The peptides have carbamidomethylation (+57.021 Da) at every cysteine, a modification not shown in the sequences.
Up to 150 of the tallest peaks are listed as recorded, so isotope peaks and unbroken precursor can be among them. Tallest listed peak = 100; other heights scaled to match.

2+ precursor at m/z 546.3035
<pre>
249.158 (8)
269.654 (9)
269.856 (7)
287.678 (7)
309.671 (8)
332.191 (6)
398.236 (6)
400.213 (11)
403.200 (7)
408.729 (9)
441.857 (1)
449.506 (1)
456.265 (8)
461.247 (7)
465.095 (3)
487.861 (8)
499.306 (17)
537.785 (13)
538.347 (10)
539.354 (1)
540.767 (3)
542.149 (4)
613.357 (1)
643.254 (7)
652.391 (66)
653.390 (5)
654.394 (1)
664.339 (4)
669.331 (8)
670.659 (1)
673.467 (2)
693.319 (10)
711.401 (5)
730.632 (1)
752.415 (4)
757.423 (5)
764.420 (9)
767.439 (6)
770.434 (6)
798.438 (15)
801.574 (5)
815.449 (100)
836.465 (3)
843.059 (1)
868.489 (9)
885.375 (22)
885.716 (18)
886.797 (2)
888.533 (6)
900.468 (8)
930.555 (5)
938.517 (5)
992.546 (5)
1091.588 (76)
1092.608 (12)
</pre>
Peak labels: 249.158 a2 | 456.265 y7-NH3²⁺ | 537.785 p-NH3²⁺ | 538.347 y4 | 539.354 y4 M+1 | 652.391 y5 | 653.390 y5 M+1 | 654.394 y5 M+2 | 798.438 y6-NH3 | 815.449 y6 | 900.468 b7-NH3
Top hit: YLYNHLLR (confidence 0.90)
Modified residues: none; Matched intensity: 40%; Precursor neutral mass: 1090.592 Da

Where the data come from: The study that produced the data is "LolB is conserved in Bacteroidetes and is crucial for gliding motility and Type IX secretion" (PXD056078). The specimen is from Flavobacterium johnsoniae. For digestion, trypsin was used. Instrument of acquisition: timsTOF Pro.